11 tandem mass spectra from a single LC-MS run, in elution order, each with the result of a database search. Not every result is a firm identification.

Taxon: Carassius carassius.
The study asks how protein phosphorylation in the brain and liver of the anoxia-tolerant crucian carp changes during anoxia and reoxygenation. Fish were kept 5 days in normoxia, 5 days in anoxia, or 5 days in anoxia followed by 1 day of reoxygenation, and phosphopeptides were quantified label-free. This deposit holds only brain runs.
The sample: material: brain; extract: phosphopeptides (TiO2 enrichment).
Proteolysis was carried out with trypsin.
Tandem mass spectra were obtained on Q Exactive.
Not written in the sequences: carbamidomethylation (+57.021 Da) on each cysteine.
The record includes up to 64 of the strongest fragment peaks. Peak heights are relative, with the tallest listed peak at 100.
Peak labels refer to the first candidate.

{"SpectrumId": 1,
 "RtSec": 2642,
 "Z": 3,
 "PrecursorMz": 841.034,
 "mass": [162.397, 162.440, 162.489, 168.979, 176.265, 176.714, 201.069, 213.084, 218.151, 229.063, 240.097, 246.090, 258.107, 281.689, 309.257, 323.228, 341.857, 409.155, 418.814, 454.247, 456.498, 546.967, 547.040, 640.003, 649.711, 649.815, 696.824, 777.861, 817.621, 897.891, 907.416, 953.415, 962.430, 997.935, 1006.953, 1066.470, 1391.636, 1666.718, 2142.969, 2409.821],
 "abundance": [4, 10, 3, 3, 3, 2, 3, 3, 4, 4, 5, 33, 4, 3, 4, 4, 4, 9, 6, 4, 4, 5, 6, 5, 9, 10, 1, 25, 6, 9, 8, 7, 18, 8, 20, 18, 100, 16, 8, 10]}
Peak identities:
218.15: y2+
229.06: b2-NH3+
240.10: internal EQ-H2O
246.09: b2+
258.11: internal EQ
409.16: b3+
777.86: y13++
897.89: y15-NH3++
962.43: y8-NH3+
997.94: y17-NH3++
1066.47: y9+
1391.64: y12+
1666.72: y14-NH3+
Best match: MNYTAEQEYPDLSQHNNHMAK
Estimated probability: 0.90

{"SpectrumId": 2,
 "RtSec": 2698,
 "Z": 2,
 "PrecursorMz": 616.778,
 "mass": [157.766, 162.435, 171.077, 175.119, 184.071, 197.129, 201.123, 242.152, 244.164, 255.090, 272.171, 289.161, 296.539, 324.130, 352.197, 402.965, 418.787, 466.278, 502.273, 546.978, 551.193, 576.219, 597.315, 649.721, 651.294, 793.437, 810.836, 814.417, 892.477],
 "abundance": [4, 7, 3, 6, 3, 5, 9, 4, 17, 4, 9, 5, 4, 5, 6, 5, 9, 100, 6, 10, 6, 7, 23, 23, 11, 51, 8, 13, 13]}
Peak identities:
175.12: y1+
197.13: internal PV
272.17: y2+
352.20: y3-NH3+
466.28: y4+
597.32: y5+
793.44: y7+
Best match: GTS(ph)NPVMPPPR
Estimated probability: 0.50
Alternatives: GT(ph)SNPVMPPPR (0.50)
The doubt is over which residue is modified.

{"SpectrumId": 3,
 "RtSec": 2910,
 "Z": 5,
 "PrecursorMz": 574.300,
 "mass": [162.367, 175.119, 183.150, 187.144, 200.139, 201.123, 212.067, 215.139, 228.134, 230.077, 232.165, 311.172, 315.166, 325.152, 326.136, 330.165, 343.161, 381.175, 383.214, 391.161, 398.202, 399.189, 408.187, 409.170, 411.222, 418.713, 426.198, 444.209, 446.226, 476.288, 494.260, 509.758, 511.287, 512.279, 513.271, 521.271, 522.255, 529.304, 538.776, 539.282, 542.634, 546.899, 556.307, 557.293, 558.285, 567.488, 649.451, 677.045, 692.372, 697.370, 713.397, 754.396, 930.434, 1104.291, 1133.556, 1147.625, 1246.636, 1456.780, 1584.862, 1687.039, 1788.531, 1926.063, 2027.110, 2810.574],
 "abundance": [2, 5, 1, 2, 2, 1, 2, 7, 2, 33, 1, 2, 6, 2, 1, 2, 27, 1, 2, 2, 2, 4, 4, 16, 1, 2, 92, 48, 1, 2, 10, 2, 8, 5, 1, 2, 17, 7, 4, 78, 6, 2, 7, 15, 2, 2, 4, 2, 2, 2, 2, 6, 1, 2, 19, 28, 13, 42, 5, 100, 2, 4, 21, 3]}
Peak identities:
175.12: y1+
383.21: y3+
446.23: y8++
538.78: y11++
697.37: y6+
754.40: y7+
1133.56: y12+
1246.64: y13+
1456.78: y15+
1584.86: y16+
1926.06: y19+
2027.11: y20+
Best match: VCHSQTQTDILKPLLGGAGHGSQVAHR
Estimated probability: 0.90

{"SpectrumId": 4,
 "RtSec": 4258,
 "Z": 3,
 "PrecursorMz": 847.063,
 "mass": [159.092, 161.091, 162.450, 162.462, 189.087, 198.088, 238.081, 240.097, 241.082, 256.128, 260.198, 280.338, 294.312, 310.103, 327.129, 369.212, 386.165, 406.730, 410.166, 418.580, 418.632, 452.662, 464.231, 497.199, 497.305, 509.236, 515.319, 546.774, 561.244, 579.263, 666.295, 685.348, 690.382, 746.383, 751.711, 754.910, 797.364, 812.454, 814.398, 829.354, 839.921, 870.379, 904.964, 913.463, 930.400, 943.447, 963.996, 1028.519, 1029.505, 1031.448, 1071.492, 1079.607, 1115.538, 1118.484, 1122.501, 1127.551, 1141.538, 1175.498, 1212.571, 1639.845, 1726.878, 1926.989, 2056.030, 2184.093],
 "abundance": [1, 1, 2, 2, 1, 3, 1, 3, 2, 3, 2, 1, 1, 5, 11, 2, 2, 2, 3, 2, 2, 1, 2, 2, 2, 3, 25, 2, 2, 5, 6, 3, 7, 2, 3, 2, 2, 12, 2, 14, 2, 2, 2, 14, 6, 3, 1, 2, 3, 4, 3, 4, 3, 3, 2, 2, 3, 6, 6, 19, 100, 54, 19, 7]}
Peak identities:
161.09: a2+
189.09: b2+
256.13: internal PGT
260.20: y2+
369.21: internal PGTL
386.17: b4-H3PO4+
406.73: y8++
497.31: y5-H2O+
515.32: y5+
690.38: y14++
746.38: y15-NH3++
754.91: y15++
812.45: y8+
814.40: prec-H3PO4+++
904.96: y18-NH3++
964.00: y19++
1028.52: y20++
1079.61: y11+
1639.85: y16+
1726.88: y17+
1926.99: y19+
2056.03: y20+
2184.09: y21+
Best match: TSS(ph)QETVSMEGSRPAVPAEPGTLK
Estimated probability: 0.80
Alternatives: TS(ph)SQETVSMEGSRPAVPAEPGTLK (0.10); T(ph)SSQETVSMEGSRPAVPAEPGTLK (0.05)
The doubt is over which residue is modified.

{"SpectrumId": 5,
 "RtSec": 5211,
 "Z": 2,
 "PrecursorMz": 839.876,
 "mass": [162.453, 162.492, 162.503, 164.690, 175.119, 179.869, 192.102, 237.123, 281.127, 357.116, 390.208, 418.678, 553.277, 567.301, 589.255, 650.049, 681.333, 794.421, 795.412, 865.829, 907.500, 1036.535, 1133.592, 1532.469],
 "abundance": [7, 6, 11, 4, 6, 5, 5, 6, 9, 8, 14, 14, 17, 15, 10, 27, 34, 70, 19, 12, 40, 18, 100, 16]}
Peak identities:
175.12: y1+
390.21: y4+
553.28: y5+
567.30: y10++
681.33: y6+
794.42: y7+
907.50: y8+
1036.54: y9+
1133.59: y10+
Best match: YT(ph)SNPELLQYSAGR
Estimated probability: 0.50
Alternatives: YTS(ph)NPELLQYSAGR (0.45)
The doubt is over which residue is modified.

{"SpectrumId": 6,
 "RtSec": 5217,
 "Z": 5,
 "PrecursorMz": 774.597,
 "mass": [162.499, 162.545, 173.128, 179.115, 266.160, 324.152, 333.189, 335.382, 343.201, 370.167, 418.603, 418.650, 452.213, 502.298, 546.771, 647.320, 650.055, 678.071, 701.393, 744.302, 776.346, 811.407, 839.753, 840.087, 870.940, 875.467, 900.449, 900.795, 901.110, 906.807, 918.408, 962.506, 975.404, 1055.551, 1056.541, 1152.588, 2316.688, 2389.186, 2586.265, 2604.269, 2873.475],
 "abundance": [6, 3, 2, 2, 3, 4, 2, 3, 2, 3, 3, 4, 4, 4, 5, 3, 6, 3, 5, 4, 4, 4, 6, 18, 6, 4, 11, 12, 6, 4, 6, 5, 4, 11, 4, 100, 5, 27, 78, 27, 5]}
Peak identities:
266.16: b2+
324.15: internal PPE
343.20: y3-NH3+
370.17: b7++
452.21: internal PPEQ
502.30: y5+
701.39: y7+
839.75: b23+++
962.51: b18++
1055.55: y10+
1056.54: y20-H2O++
1152.59: y11+
2389.19: b22+
2586.27: b24-H2O+
2604.27: b24+
2873.48: y26+
Best match: HKDASAEVASYRPVIDALHEQAQSLPPEQAQAANVK
Estimated probability: 0.90

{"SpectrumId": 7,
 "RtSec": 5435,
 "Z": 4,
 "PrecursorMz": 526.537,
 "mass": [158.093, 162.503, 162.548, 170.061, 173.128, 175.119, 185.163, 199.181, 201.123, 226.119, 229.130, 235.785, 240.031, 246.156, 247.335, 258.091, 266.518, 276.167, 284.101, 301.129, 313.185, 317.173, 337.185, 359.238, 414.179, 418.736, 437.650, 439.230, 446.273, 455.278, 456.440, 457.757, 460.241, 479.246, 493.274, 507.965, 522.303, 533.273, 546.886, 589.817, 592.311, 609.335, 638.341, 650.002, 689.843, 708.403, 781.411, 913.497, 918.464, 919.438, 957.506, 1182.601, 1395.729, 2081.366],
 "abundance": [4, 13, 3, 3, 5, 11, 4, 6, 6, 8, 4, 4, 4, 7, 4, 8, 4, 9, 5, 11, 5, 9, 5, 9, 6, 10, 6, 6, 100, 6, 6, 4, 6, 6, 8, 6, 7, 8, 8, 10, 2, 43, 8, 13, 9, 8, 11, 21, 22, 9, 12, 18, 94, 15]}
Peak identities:
158.09: y1-NH3+
173.13: internal SI-CO
175.12: y1+
201.12: internal SI
226.12: internal PQ
229.13: y2-NH3+
246.16: y2+
284.10: b2-NH3+
301.13: b2+
313.19: internal VNV
359.24: y3+
439.23: internal PQVN
446.27: y4+
592.31: y5-NH3+
609.34: y5+
708.40: y6+
957.51: b8+
1395.73: b12+
Best match: WNVHLAVHPQVNVYSIAR
Estimated probability: 0.99

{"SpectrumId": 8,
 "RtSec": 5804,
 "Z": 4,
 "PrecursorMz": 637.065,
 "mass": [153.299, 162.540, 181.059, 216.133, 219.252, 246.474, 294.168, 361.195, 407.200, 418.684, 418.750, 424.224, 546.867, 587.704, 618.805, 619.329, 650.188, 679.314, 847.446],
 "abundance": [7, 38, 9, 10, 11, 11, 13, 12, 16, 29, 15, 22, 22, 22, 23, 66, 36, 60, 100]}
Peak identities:
216.13: internal SK
294.17: b2+
424.22: b7++
618.81: y10++
619.33: b5+
679.31: y5+
847.45: b7+
Best match: HRPDLIDFDSLSKENVFENNR
Estimated probability: 0.90

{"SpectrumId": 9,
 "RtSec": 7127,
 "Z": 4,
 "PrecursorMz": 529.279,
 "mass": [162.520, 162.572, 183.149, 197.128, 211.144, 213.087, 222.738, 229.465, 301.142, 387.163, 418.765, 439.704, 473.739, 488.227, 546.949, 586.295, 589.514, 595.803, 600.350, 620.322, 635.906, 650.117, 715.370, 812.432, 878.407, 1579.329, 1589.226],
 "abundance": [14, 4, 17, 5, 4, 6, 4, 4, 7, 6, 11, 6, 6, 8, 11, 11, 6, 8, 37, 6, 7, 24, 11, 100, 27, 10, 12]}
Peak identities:
183.15: internal PL-CO
211.14: internal PL
213.09: internal DP
387.16: b3+
439.70: b7++
488.23: b8++
586.30: b10-H2O++
600.35: y5+
715.37: y6+
812.43: y7+
878.41: b7+
Best match: DRDTKFDPLTLPDGPWLK
Estimated probability: 0.90

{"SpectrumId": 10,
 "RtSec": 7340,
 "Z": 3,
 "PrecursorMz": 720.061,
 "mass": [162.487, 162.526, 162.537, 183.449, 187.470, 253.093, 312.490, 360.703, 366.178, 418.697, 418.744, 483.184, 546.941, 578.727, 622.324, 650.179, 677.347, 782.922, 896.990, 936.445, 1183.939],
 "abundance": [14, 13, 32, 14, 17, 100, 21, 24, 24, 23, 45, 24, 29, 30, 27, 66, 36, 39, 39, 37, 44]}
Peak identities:
253.09: b2+
366.18: b3+
677.35: b13++
782.92: y15-H2O++
896.99: y17++
Best match: DHIPIHPTSGLANMVTLLTK
Estimated probability: 0.60
Alternatives: none of these (0.40)

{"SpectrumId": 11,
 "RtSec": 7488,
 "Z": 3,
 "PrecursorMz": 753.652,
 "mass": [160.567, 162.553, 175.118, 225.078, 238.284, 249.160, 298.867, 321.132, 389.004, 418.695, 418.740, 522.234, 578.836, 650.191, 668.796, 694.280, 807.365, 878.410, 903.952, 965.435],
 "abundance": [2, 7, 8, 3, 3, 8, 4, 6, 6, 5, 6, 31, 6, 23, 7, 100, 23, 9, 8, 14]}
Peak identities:
175.12: y1+
249.16: a2+
522.23: y4+
694.28: y6+
807.37: y7+
878.41: y8+
965.44: y9+
Best match: YLLS(ph)RS(ph)IDGESALGDTMDR
Estimated probability: 0.60
Alternatives: Y(ph)LLSRS(ph)IDGESALGDTMDR (0.15); Y(ph)LLS(ph)RSIDGESALGDTMDR (0.10); none of these (0.15)
The doubt is over which residue is modified.